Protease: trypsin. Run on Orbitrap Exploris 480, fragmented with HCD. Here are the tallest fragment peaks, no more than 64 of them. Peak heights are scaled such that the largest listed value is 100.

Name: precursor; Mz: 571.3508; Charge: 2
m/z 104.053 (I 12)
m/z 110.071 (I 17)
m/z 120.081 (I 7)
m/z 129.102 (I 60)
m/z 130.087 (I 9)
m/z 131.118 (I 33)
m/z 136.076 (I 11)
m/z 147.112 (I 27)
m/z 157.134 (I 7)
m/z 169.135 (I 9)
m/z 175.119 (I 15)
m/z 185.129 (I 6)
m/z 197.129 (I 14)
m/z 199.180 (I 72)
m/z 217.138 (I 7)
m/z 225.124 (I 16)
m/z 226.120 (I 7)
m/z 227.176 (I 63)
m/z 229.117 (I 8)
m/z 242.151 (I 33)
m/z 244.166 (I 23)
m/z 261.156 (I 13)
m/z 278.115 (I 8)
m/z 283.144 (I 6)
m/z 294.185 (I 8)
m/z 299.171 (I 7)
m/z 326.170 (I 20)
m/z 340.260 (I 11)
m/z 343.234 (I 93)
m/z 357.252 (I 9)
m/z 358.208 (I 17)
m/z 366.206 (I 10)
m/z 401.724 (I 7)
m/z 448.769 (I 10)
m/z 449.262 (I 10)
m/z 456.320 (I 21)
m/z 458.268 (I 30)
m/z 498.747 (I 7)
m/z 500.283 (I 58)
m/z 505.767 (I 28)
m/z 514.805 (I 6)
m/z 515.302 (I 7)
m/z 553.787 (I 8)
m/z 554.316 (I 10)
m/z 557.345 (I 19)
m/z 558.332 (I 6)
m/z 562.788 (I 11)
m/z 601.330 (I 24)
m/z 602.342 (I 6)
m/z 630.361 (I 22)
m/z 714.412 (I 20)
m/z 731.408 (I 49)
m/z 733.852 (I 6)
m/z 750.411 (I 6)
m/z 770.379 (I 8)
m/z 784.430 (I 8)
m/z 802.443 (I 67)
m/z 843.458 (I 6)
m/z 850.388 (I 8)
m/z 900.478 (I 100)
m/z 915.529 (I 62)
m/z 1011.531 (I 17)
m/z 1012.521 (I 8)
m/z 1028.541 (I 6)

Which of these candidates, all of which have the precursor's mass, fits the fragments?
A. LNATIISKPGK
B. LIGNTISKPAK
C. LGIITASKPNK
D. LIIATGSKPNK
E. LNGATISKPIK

D: LIIATGSKPNK. How many b and y ions does each candidate match? 3 for A, 5 for B, 4 for C, 13 for D and 4 for E.

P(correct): 99%
Fragment ions: {"147.11": "y(1)", "261.16": "y(2)", "358.21": "y(3)", "630.36": "y(6)", "731.41": "y(7)", "366.21": "y(7)^2+", "802.44": "y(8)", "401.72": "y(8)^2+", "915.53": "y(9)", "458.27": "y(9)^2+", "514.81": "y(10)^2+", "227.18": "b(2)", "340.26": "b(3)", "129.10": "y(1)-18", "130.09": "y(1)-17", "784.43": "y(8)-18", "449.26": "y(9)-18^2+", "199.18": "a(2)", "515.30": "y(10)^2+ isotope"}
Another precursor seems to contribute: LQGEITPQGAK/2 at m/z 571.32, with b(2) 242.15, b(3) 299.17, y(5) 500.28, y(6) 601.33, y(7) 714.41, y(8) 843.46, y(9) 900.48, y(10) 1028.54